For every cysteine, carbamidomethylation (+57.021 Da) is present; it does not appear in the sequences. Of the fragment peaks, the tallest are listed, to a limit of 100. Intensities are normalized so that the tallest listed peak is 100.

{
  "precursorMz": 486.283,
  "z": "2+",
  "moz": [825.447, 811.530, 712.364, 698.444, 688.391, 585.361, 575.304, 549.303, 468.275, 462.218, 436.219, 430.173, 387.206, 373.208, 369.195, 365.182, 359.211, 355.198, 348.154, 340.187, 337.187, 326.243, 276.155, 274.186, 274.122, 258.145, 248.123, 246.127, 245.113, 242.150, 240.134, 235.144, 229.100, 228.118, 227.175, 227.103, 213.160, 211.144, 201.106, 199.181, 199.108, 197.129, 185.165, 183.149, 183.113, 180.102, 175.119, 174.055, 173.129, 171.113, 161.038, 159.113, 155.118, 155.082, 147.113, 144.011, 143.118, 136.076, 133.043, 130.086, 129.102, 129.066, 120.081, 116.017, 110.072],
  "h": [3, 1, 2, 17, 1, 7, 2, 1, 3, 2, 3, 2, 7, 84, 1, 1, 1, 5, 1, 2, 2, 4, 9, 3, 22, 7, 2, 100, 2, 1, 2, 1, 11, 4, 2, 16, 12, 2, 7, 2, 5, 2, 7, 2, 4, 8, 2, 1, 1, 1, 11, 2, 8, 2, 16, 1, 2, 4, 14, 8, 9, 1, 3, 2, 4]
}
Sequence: CIIVLPEK
Assignment confidence: 0.99
Modified residues: only the fixed ones | Formula: C44H78N10O12S | Calculated monoisotopic mass: 970.5521 Da | Intensity explained: 76%
Fragment annotation: 129.102 y1-H2O | 130.086 y1-NH3 | 133.043 a1 | 147.113 y1 | 183.149 LP-CO internal | 185.165 IV-CO internal | 199.108 PE-CO internal | 199.181 II-CO internal | 211.144 LP internal | 213.160 IV internal | 227.103 PE internal | 227.175 II internal | 246.127 a2 | 258.145 y2-H2O | 274.122 b2 | 276.155 y2 | 326.243 IIV internal | 340.187 LPE internal | 355.198 y3-H2O | 359.211 a3 | 369.195 b3-H2O | 373.208 y3 | 387.206 b3 | 585.361 y5 | 698.444 y6 | 811.530 y7 | 825.447 b7

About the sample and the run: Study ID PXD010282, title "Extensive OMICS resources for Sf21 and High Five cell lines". Species in the dataset: Spodoptera frugiperda and Trichoplusia ni. The sample: strain: Sf21; material: cells; extract: tryptic peptides, high pH reversed-phase prefractionated; method: MaxQuant Andromeda peak list, HCD FTMS. The peptides come from proteins digested with trypsin. The peak lists were processed by MaxQuant, which moves fragments of known charge to their 1+ m/z.